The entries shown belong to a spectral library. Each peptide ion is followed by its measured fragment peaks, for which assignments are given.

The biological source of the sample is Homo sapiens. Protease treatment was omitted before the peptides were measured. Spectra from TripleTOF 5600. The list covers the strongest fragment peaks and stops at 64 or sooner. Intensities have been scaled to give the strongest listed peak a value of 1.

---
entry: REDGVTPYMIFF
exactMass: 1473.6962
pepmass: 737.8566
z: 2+
mz: [86.10,104.06,120.08,139.13,166.08,217.13,233.13,233.16,261.12,261.16,313.15,313.16,369.19,401.17,401.18,401.18,401.20,458.20,459.72,525.74,557.26,557.28,614.28,614.31,630.30,640.28,640.30,658.29,658.31,658.32,658.34,755.36,755.38,890.41,890.43,890.45,917.45,918.40,918.42,918.44,918.47,1021.45,1021.47,1021.48,1021.50,1021.53,1049.45,1049.47,1049.50,1049.54,1057.55,1079.47,1117.53,1134.55,1134.58,1134.62,1134.64,1162.49,1162.52,1162.55,1162.57,1281.60,1309.62,1657.71]
ab: [0.33,0.18,0.52,0.07,0.07,0.06,0.08,0.10,0.06,0.06,0.37,0.22,0.05,0.08,0.23,0.12,0.05,0.09,0.06,0.04,0.11,0.04,0.05,0.04,0.04,0.08,0.17,0.08,0.31,0.24,0.05,0.13,0.04,0.07,0.18,0.11,0.07,0.23,0.52,0.42,0.16,0.13,0.33,0.17,0.05,0.06,1.00,0.62,0.25,0.09,0.05,0.06,0.05,0.56,0.18,0.07,0.05,0.05,0.14,0.47,0.33,0.06,0.06,0.05]
ion: ["imm L/I","imm M","imm F",null,"y1",null,null,null,null,null,"y2",null,"b7-H2O++","EDGV internal","b3",null,null,"b4","b8++",null,null,"b5",null,null,null,null,"b6-H2O",null,"b6",null,null,"b7",null,null,"a8",null,null,null,null,"b8",null,null,"a9",null,null,null,null,"b9",null,null,null,null,null,"a10",null,null,null,null,null,"b10",null,null,"b11",null]
Confidence in the match: 0.99

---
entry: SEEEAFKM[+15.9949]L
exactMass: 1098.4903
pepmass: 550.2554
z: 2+
mz: [86.10,126.06,129.10,139.13,154.05,167.12,171.07,177.10,195.10,212.13,215.14,217.08,231.10,241.08,259.09,265.13,268.13,276.17,279.14,326.18,337.21,343.25,346.13,347.17,353.18,366.18,375.14,376.15,377.21,392.21,397.19,407.23,423.20,425.17,442.21,477.20,484.70,518.25,521.26,527.24,532.25,554.31,587.31,612.37,623.22,625.34,652.30,688.33,690.37,693.27,703.32,736.35,754.38,771.38,801.42,819.43,821.35,865.39,883.43,968.42,986.41,1081.70,1099.47,1499.73]
ab: [0.13,0.09,0.15,0.09,0.09,0.12,0.24,0.07,0.10,0.07,0.11,0.66,0.07,0.14,0.08,0.10,0.08,0.18,0.09,0.08,0.16,0.08,0.31,0.17,0.10,0.08,0.08,0.08,0.60,0.11,0.08,0.43,0.08,0.11,0.11,0.08,0.14,0.22,0.11,0.12,0.21,0.21,0.09,0.09,0.09,0.21,0.09,0.13,0.13,0.09,0.09,0.13,0.39,0.09,0.09,0.17,0.10,0.10,0.43,0.11,0.14,0.18,1.00,0.08]
ion: [null,null,null,null,null,null,null,null,null,null,"y2-CH4SO","b2",null,null,null,null,null,null,"y2",null,null,null,"b3",null,null,null,null,null,null,null,null,"y3",null,null,"y7++","EEAF internal","b8++","precursor-CH4SO++",null,null,null,"y4",null,null,null,"y5",null,null,null,"b6",null,null,"y6",null,null,"y7-CH4SO",null,null,"y7",null,null,null,null,null]
Confidence in the match: 0.99

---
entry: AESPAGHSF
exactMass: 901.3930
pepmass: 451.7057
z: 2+
mz: [84.05,102.06,120.08,139.13,155.07,169.10,173.09,185.10,195.08,195.09,201.09,217.09,226.12,253.12,282.12,288.12,307.14,307.15,308.15,313.18,335.20,342.65,353.15,363.18,372.17,379.18,390.20,397.76,404.24,412.17,413.22,414.18,422.21,432.19,432.21,445.89,447.20,449.21,468.21,483.21,500.23,518.23,518.25,531.24,537.26,539.21,597.27,597.29,615.26,615.29,615.32,642.38,666.30,684.28,684.30,684.33,702.32,733.33,795.34,843.45,857.38,884.39,902.39,902.43]
ab: [0.02,0.08,0.02,0.04,0.03,0.02,0.36,0.04,0.03,0.02,0.44,0.02,0.03,0.05,0.03,0.19,0.08,0.02,0.37,0.03,0.03,0.06,0.03,0.10,0.06,0.03,0.04,0.04,0.02,0.04,0.02,0.03,0.03,0.06,0.02,0.02,0.08,0.05,0.03,0.02,0.03,0.10,0.13,0.12,0.04,0.02,0.06,0.06,0.08,0.40,0.03,0.02,0.05,0.03,0.20,0.02,1.00,0.02,0.06,0.06,0.11,0.21,0.06,0.16]
ion: [null,null,"imm F",null,null,"PA internal","a2",null,null,null,"b2",null,"PAG internal","y2",null,"b3",null,null,"y6++",null,null,null,null,"PAGH internal","y3-H2O",null,null,null,null,null,null,null,null,null,null,null,"y4",null,null,null,"y5-H2O","y5",null,null,null,null,"y6-H2O",null,null,"y6",null,null,null,null,"y7-H2O",null,"y7",null,null,null,null,null,null,null]
Confidence in the match: 0.99

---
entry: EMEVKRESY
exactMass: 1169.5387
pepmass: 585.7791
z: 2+
mz: [84.05,84.08,86.10,102.06,136.07,167.08,182.08,185.09,201.13,215.09,233.11,243.08,243.08,257.20,261.09,261.09,372.12,372.13,443.20,446.73,451.73,465.18,501.28,504.23,504.25,519.29,521.26,544.77,549.75,554.23,554.26,567.77,576.77,577.29,600.34,618.37,641.32,664.36,665.33,682.35,682.38,682.40,729.39,779.25,781.40,781.42,781.45,846.41,855.55,874.38,884.45,892.48,910.43,910.45,910.49,971.44,989.46,989.48,1041.51,1073.49,1106.54,1134.50,1170.70,1941.00]
ab: [0.06,0.03,0.03,0.05,0.03,0.25,0.10,0.24,0.06,0.06,0.07,0.06,0.12,0.07,0.03,0.10,0.04,0.07,0.04,0.10,0.03,0.21,0.10,0.03,0.05,0.05,0.04,0.05,0.03,0.06,0.25,0.08,1.00,0.10,0.03,0.06,0.04,0.03,0.05,0.48,0.13,0.04,0.06,0.08,0.17,0.24,0.13,0.04,0.03,0.06,0.04,0.05,0.06,0.22,0.29,0.06,0.19,0.05,0.04,0.04,0.03,0.06,0.04,0.03]
ion: [null,null,null,"a1","imm Y",null,"y1",null,null,null,null,null,"b2-H2O",null,null,"b2","b3-H2O",null,null,"y7-H2O++","b7++",null,"KRES internal",null,null,null,"y8++",null,null,null,"y4",null,"precursor-H2O++",null,null,null,null,null,"y5-NH3","y5",null,null,null,null,null,"y6",null,null,null,null,null,null,null,"y7",null,null,null,"b8","y8",null,null,null,null,null]
Confidence in the match: 0.99

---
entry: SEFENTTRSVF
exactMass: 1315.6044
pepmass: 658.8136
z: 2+
mz: [72.08,110.07,120.08,120.09,129.10,189.08,189.09,189.09,189.09,217.09,239.12,249.13,277.12,331.17,342.15,342.15,342.16,342.17,364.16,427.20,433.14,433.15,455.18,455.19,455.21,508.29,526.74,533.28,609.34,710.37,710.38,781.32,807.39,824.40,824.41,824.42,824.44,824.45,935.44,935.46,947.42,953.42,953.46,953.47,953.48,953.53,965.45,1034.45,1034.47,1052.47,1052.48,1083.53,1100.52,1100.53,1100.54,1100.57,1100.59,1100.61,1116.51,1152.61,1281.52,1316.62,1904.88,2199.11]
ab: [0.31,0.47,0.81,0.32,0.28,0.27,0.89,0.44,0.44,0.94,0.25,0.27,0.48,0.23,0.28,0.37,0.24,0.29,0.28,0.30,0.44,0.34,0.46,0.64,0.45,0.32,0.30,0.41,0.53,0.31,0.24,0.25,0.33,0.40,0.34,0.79,0.88,0.40,0.59,0.35,0.29,0.26,1.00,0.41,0.71,0.24,0.36,0.47,0.44,0.60,0.29,0.34,0.43,0.88,0.41,0.31,0.25,0.25,0.31,0.25,0.40,0.34,0.23,0.25]
ion: [null,null,"imm F",null,null,null,"a2",null,null,"b2",null,null,null,null,null,null,null,null,null,null,null,null,null,null,null,"y4","b9++",null,"y5",null,"y6",null,"y7-NH3",null,null,"y7",null,null,null,"y8-H2O","b8-H2O",null,null,"y8",null,null,"b8","b9-H2O",null,"b9",null,"y9-NH3",null,null,"y9",null,null,null,null,null,null,"precursor",null,null]
Confidence in the match: 0.99